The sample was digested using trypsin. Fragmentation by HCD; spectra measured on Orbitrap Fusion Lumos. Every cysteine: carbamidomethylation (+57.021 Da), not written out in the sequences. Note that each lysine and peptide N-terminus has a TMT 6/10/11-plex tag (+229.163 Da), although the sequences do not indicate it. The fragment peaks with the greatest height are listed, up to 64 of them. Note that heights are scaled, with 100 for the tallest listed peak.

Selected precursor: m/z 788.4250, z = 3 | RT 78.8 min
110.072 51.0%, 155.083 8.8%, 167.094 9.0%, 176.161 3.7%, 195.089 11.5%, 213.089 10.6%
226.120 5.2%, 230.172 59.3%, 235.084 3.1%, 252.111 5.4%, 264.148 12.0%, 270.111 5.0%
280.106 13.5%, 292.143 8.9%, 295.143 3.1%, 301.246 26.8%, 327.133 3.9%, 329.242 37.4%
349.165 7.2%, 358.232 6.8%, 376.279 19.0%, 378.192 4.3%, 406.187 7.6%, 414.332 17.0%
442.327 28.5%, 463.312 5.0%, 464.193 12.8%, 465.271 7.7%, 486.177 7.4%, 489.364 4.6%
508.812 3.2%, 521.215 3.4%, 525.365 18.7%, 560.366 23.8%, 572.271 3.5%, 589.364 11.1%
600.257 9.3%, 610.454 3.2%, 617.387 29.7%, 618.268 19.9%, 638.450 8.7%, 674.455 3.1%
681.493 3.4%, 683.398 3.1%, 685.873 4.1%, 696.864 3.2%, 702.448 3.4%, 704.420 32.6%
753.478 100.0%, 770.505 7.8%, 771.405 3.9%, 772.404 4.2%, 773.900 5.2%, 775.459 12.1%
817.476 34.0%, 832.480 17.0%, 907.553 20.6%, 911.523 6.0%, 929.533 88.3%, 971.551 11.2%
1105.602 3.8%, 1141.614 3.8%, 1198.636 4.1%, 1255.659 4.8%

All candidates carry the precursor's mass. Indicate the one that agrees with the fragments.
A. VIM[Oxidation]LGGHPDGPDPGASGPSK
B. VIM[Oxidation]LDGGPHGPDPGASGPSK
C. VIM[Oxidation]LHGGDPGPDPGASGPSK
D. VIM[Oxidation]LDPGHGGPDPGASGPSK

D

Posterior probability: 99%
Ions assigned: 110.07 imm(H), 155.08 int. PG, 167.09 int. GH-CO, 195.09 int. GH, 213.09 int. DP, 226.12 int. PGA, 230.17 intact tag, 252.11 int. GHG, 270.11 int. DPG, 292.14 int. PGH, 301.25 a(1), 327.13 int. GGPD, 329.24 b(1), 349.17 int. PGHG, 376.28 y(1), 406.19 int. PGHGG, 414.33 a(2), 442.33 b(2), 463.31 y(2), 465.27 y(8)++, 525.37 b(3)-CH4SO, 560.37 y(3), 589.36 b(3), 617.39 y(4), 638.45 b(4)-CH4SO, 674.46 a(4), 696.86 y(13)++, 702.45 b(4), 704.42 y(5), 753.48 b(5)-CH4SO, 773.90 y(15)++, 775.46 y(6), 817.48 b(5), 832.48 y(7), 907.55 b(7)-CH4SO, 911.52 y(8)-H2O, 929.53 y(8), 971.55 b(7), 1141.61 y(10), 1198.64 y(11), 1255.66 y(12)